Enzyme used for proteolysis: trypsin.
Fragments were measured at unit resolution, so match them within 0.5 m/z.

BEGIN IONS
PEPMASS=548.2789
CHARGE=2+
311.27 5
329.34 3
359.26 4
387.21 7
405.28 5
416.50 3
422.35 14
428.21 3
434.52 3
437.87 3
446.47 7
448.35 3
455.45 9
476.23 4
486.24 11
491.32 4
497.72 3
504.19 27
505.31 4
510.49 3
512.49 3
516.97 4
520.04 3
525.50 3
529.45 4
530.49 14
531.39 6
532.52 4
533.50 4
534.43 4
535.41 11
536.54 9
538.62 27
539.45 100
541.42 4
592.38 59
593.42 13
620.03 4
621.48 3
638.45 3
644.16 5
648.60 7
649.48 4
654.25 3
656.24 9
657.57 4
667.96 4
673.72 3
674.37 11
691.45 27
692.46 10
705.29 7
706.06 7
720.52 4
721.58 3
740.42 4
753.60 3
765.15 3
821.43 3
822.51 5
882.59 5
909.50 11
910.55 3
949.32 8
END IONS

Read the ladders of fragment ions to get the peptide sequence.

The precursor at m/z 548.2789 with charge 2+ has a neutral mass of 1094.543 Da.

y-ion ladder, read starting at the C-terminus, from H2O plus a proton (19.018):
y? 422.35: +403.33 = a stretch of undetermined residues
y? 535.41: +113.06 = L/I
y? 592.38: +56.97 = G
y? 691.45: +99.07 = V
y? 822.51: +131.06 = M
y? 909.50: +86.99 = S
Remaining mass between the last y ion and MH+: 186.05 = a gap that fits W, or A + D, or E + G, or S + V (order open)

Start at 1.007 (a proton) and follow the b series from the N-terminus:
b? 504.19: +503.18 = a stretch of undetermined residues
b? 674.37: +170.18 = a gap that fits A + V, or G + L/I (order open)
b? 821.43: +147.06 = F
Interval from the last b ion to the full peptide (MH+ less H2O): 256.11 = a gap consistent with K/Q + K/Q

Combined: <gap 186.05>SMVGLF<gap 256.11>. These steps give only the mass of each gap. L is written for L/I.

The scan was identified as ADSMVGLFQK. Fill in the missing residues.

The gap of 186.05 is AD, calculated 186.064.
The gap of 256.11 is QK, calculated 256.154.
Total: 1094.543 Da calculated, 1094.543 Da from the precursor.

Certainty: confident, 99%
Peak annotations:
387.21 → b4-H2O
422.35 → y3
455.45 → y8++
486.24 → b5-H2O
504.19 → b5
505.31 → b5 13C
535.41 → y4
539.45 → precursor-H2O++
592.38 → y5
593.42 → y5 13C
674.37 → b7
691.45 → y6
692.46 → y6 13C
821.43 → b8
822.51 → y7
909.50 → y8
910.55 → y8 13C